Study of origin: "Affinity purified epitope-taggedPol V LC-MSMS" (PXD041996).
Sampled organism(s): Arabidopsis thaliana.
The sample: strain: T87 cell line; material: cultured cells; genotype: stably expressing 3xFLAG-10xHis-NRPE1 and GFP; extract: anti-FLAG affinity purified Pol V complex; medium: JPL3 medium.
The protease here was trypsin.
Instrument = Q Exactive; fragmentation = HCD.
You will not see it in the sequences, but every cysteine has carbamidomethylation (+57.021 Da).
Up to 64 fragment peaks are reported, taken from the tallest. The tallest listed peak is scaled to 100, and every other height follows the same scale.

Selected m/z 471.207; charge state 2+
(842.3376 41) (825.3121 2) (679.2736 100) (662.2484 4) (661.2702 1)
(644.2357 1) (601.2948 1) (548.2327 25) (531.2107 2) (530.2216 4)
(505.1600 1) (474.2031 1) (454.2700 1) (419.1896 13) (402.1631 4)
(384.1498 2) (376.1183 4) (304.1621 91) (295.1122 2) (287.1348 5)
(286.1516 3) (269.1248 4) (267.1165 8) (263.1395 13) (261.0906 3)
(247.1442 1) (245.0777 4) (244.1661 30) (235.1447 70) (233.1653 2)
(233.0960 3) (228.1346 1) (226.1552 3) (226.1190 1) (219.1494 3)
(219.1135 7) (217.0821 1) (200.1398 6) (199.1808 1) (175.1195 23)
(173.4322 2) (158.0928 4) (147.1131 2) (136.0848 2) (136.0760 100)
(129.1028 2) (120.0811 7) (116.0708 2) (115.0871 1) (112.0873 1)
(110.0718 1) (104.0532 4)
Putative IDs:
* VYMEDER | 0.99
Modified residues: none; Chemical formula: C39H60N10O15S; Calculated monoisotopic mass: 940.3960 Da; Matched intensity: 86%; Backbone bonds with an ion: 6 of 6; Precursor neutral mass: 940.399 Da; Termini: one end was not made by the enzyme
Matched peaks: 136.0760 -> imm Y; 679.2736 -> y5; 304.1621 -> y2; 235.1447 -> a2; 842.3376 -> y6; 548.2327 -> y4; 175.1195 -> y1; 263.1395 -> b2; 419.1896 -> y3; 267.1165 -> YM-CO internal; 287.1348 -> y2-NH3; 402.1631 -> y3-NH3; 104.0532 -> imm M; 376.1183 -> MED internal; 530.2216 -> y4-H2O; 662.2484 -> y5-NH3; 158.0928 -> y1-NH3; 245.0777 -> ED internal; 261.0906 -> ME internal; 233.0960 -> ME-CO internal; 286.1516 -> y2-H2O; 295.1122 -> YM internal; 825.3121 -> y6-NH3; 531.2107 -> y4-NH3; 505.1600 -> MEDE internal; 217.0821 -> ED-CO internal; 112.0873 -> imm R-NH3